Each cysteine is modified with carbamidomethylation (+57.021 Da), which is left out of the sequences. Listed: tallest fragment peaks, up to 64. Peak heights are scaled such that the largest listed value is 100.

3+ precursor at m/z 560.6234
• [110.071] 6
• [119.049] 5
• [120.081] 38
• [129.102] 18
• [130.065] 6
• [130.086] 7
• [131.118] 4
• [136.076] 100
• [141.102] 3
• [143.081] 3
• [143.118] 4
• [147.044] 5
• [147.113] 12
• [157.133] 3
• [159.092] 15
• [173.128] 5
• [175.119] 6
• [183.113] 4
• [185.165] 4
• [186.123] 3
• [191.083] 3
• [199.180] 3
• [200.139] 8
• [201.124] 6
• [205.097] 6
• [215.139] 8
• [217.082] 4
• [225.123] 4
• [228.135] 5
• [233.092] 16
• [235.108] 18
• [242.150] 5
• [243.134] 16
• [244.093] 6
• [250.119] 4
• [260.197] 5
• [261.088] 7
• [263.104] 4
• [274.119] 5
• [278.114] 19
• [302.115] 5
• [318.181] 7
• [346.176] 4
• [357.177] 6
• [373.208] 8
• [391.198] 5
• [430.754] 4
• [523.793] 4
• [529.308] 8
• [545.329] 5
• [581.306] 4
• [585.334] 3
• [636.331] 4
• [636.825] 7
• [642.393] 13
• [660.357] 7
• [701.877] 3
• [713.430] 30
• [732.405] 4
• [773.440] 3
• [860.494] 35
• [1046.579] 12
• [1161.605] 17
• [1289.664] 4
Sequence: YNLQDWFALRPEK
Confidence: 0.99
Mods: none; Formula: C79H114N20O21; Monoisotopic mass: 1678.8467 Da; Matched intensity: 69%; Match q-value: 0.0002; Precursor neutral mass: 1678.848 Da
Ions assigned:
Y immonium	136.076
F immonium	120.081
y7	860.494
y6	713.430
b2	278.114
y1-H2O	129.102
y9	1161.605
W immonium	159.092
y5	642.393
y8	1046.579
y1	147.113
int(NL-CO)	200.139
y4	529.308
y3	373.208
y10-NH3^2	636.825
b2-NH3	261.088
y1-NH3	130.086
int(QD)	244.093
int(LQD)	357.177
int(LQ)	242.150
int(NL)	228.135
int(DW-CO)	274.119
int(DW)	302.115
b3	391.198
y7^2	430.754
y10-H2O^2	636.331
y8^2	523.793
y10	1289.664
y9^2	581.306
a2	250.119
y11^2	701.877

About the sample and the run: The proteins had been digested by trypsin. Fragmentation was carried out by HCD, with Orbitrap Exploris 480 as the instrument.